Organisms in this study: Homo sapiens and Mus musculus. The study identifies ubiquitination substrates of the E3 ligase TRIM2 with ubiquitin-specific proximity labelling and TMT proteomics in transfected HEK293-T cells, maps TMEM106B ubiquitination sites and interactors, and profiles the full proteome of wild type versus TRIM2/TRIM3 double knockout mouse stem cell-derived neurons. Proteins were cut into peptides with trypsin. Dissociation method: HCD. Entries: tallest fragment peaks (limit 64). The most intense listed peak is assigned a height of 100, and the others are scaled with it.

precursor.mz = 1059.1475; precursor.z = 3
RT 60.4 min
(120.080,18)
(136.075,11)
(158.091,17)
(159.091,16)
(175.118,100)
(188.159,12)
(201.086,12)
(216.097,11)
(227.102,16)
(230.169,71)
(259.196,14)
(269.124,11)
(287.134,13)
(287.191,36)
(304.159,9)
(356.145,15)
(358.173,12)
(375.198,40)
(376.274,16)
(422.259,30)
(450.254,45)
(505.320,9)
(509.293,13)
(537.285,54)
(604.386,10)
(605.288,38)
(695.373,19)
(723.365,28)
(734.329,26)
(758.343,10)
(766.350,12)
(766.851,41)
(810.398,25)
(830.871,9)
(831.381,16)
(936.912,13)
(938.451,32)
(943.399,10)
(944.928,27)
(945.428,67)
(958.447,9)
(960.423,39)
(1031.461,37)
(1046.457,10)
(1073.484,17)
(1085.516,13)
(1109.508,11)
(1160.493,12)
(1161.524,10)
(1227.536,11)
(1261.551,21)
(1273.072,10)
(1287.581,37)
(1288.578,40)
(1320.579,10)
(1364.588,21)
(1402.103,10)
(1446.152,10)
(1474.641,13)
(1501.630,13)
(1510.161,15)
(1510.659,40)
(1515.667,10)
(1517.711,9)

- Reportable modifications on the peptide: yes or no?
  Yes, the peptide is modified: a TMT 6/10/11-plex tag on the N-terminus.

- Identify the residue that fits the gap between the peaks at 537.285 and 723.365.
  The step is 186.080; tryptophan (W) has residue mass 186.079 and matches it.

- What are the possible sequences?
  1) [TMT6plex]-GYSWSQFSDVEENRTEAPEETEAER [almost certain]

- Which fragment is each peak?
  175.118 [y1], 304.159 [y2], 375.198 [y3], 605.288 [y5], 734.329 [y6], 960.423 [y8], 1031.461 [y9], 1160.493 [y10], 1261.551 [y11], 766.350 [y13 2+], 830.871 [y14 2+], 944.928 [y16 2+], 287.191 [b1], 450.254 [b2], 537.285 [b3], 723.365 [b4], 810.398 [b5], 938.451 [b6], 1085.516 [b7], 1287.581 [b9], 158.091 [y1-NH3], 287.134 [y2-NH3], 358.173 [y3-NH3], 943.399 [y8-NH3], 259.196 [a1], 422.259 [a2], 509.293 [a3], 695.373 [a4], 201.086 [int EA], 216.097 [int SQ], 227.102 [int PE], 356.145 [int PEE], 120.080 [imm. F], 136.075 [imm. Y], 159.091 [imm. W], 230.169 [whole tag], 1288.578 [b9 iso1]

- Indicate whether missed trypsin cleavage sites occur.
  The peptide has 1, after R14.

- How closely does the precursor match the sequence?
  Error -0.3 ppm vs. calculated m/z 1059.1478.